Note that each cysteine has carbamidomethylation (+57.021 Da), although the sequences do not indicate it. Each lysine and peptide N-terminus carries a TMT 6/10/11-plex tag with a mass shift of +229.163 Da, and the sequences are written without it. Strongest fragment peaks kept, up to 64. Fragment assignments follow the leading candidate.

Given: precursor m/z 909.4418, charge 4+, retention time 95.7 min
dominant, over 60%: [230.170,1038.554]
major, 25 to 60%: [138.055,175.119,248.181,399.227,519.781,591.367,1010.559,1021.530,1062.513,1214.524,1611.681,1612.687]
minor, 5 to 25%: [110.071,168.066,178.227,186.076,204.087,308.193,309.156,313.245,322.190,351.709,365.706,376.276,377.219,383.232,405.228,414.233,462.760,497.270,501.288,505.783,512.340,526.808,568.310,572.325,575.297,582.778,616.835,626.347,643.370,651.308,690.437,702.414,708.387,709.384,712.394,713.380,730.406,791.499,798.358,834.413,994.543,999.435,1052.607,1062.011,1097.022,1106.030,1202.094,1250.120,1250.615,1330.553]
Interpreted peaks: 175.119 = y1, 798.358 = y6, 999.435 = y8, 1214.524 = y10, 1611.681 = y14, 1062.011 = y17++, 643.370 = b3, 322.190 = b3++, 730.406 = b4, 365.706 = b4++, 414.233 = b5++, 462.760 = b6++, 1038.554 = b7, 519.781 = b7++, 568.310 = b8++, 616.835 = b9++, 1250.120 = y21-H3PO4++, 626.347 = b3-NH3, 712.394 = b4-H2O, 713.380 = b4-NH3, 405.228 = b5-H2O++, 1021.530 = b7-NH3, 702.414 = a4, 1010.559 = a7, 309.156 = int(PPN), 512.340 = int(PGK), 230.170 = cleaved tag, 1062.513 = y17++ isotope, 1250.615 = y21-H3PO4++ isotope, 1612.687 = y14 isotope
Rank 1: RQESPPNPPIS[+79.9663]PGKPANDTNSNNNMTYR (high)
PTMs: phosphorylation on S11 | Formula: C144[13C]8H243N44[15N]2O53PS | Calculated mass: 3633.7401 Da | Precursor mass error: -0.6 ppm | Intensity explained: 60% | Cleavages seen: 13 of 27 | Measured neutral mass: 3633.738 Da

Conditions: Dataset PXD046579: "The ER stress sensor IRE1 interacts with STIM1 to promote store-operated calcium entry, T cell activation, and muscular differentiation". The biological material was derived from Mus musculus. Conditions of this sample: strain: mouse embryonic fibroblasts; material: cells; medium: 25 mM glucose medium; extract: Fe-NTA phosphopeptide enrichment; mixed genotypes: IRE1 knockout and IRE1 knockout with IRE1-HA re-expression. Protease used: trypsin. Acquisition details: instrument Orbitrap Fusion Lumos, fragmentation HCD.